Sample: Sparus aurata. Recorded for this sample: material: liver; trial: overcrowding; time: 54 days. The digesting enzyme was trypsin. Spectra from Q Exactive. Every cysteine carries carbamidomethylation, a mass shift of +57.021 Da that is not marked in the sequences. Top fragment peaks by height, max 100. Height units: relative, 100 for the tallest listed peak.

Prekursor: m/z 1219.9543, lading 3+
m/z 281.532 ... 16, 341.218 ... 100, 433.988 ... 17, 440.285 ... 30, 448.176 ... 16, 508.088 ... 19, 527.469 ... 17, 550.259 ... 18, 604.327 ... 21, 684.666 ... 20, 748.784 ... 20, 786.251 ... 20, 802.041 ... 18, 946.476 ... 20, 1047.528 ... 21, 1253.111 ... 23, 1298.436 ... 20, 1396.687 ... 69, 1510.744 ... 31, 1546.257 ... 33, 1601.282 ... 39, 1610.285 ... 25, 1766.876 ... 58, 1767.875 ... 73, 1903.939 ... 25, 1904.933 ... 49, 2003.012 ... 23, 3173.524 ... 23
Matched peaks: 604.327 [y6]; 946.476 [y10]; 1047.528 [y11]; 1766.876 [y18]; 1903.939 [y19]; 2003.012 [y20]; 341.218 [b3]; 440.285 [b4]; 1601.282 [y32-NH3^2]; 1767.875 [y18+i]; 1904.933 [y19+i]
Best hit: LQVVQADISTVESDAVVHPTSSALYTGGEVGSALEK, 60%; else something unlisted, 40%